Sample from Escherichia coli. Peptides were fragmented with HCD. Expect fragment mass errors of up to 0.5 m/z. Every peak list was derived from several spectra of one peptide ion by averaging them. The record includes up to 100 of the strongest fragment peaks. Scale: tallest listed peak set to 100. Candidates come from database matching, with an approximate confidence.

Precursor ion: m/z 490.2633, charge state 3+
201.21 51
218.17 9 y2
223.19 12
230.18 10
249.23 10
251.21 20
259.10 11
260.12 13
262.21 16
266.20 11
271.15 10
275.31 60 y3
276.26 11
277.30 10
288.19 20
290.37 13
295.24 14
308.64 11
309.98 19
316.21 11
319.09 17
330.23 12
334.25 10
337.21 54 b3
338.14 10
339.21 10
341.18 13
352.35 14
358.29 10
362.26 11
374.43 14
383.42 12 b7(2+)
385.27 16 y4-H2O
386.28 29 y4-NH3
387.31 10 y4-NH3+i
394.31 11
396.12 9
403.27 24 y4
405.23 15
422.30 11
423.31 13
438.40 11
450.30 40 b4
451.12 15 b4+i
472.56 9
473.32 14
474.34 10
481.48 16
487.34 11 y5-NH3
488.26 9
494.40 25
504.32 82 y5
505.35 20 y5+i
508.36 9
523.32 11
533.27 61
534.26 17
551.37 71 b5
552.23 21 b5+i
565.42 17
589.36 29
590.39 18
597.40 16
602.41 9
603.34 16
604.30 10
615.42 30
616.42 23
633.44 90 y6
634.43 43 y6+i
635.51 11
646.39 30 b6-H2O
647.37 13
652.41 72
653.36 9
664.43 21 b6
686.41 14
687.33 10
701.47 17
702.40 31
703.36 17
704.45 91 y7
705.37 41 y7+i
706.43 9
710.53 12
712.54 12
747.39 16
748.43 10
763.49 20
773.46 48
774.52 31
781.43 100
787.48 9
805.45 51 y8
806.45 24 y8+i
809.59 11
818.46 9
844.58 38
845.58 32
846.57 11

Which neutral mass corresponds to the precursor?
From (m/z − 1.00728) × 3 we get 1467.768 Da.

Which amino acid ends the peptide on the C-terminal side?
Residue: lysine (K).

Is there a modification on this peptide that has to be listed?
No, nothing to report.

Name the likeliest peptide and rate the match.
AQHITITAETQGAK - 0.99

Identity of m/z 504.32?
The signal at m/z 504.32 corresponds to y5, namely the last 5 residues (TQGAK), charge 1+.

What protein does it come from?
Flagellar brake protein YcgR (ycgR, P76010), residues 68 to 81.